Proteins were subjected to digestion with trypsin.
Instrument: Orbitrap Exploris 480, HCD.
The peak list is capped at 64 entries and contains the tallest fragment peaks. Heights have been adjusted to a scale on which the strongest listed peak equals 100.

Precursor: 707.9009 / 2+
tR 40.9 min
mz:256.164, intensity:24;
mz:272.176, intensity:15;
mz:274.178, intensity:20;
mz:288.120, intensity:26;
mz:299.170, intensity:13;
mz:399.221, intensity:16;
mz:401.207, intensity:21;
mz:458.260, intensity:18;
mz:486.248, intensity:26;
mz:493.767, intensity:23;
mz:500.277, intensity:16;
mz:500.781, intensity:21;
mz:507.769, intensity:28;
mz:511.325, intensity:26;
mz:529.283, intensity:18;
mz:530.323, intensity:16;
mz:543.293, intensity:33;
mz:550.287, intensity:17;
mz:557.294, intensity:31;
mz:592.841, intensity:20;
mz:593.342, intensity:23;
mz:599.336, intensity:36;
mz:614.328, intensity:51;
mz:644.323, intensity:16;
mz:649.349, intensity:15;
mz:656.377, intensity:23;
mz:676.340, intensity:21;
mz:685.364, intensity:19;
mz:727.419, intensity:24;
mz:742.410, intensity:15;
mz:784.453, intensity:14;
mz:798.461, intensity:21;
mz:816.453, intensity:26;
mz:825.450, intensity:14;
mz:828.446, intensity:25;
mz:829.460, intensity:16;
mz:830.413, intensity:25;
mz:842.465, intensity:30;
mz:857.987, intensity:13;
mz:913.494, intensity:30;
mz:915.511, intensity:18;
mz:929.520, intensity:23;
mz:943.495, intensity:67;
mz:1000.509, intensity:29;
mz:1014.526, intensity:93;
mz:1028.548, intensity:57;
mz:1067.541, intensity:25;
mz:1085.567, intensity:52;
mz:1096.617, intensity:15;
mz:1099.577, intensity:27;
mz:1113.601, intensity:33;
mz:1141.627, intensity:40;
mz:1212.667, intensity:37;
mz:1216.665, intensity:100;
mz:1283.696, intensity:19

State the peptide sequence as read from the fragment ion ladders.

The neutral mass of the precursor (m/z 707.9009, 2+) is 1413.787 Da.

Start at 19.018 (water plus a proton) and follow the y series from the C-terminus:
y? 274.178: +255.160 = a gap, perhaps R + V
y? 816.453: +542.275 = a gap (residues unknown)
y? 1216.665: +400.212 = a gap (residues unknown)
Taking the last y ion from MH+ leaves 198.13 = possibly V + V

b ladder (N-terminus first), start = proton (1.007):
b? 486.248: +485.241 = a gap (residues unknown)
b? 599.336: +113.088 = L/I
b? 842.465: +243.129 = a gap, perhaps D + K, or R + S
b? 1028.548: +186.083 = W
b? 1141.627: +113.079 = L/I
b? 1212.667: +71.040 = A
b? 1283.696: +71.029 = A
End of the b ladder to MH+ - H2O: 113.09 = L/I

From b 486.248, y 1216.665 and the neutral mass: 287.11 = a gap, perhaps T + W

These steps get as far as <gap 198.13><gap 287.11>L<gap 243.129>WLAAL, leaving the gaps open. L is written for L/I.

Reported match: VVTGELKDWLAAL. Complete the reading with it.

198.13 Da is VV, whose residues add up to 198.137.
287.11 Da is TGE, whose residues add up to 287.112.
243.129 Da is KD, whose residues add up to 243.122.
The whole peptide comes to 1413.787 Da, against 1413.787 measured.

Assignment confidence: very high
Annotated peaks: 256.164 y3-H2O, 274.178 y3, 288.120 TGE internal, 401.207 TGEL internal, 458.260 a5, 486.248 b5, 543.293 LKDW internal, 599.336 b6, 649.349 y12-H2O^2+, 798.461 y7-H2O, 816.453 y7, 825.450 b8-NH3, 842.465 b8, 1028.548 b9, 1141.627 b10, 1212.667 b11, 1216.665 y11, 1283.696 b12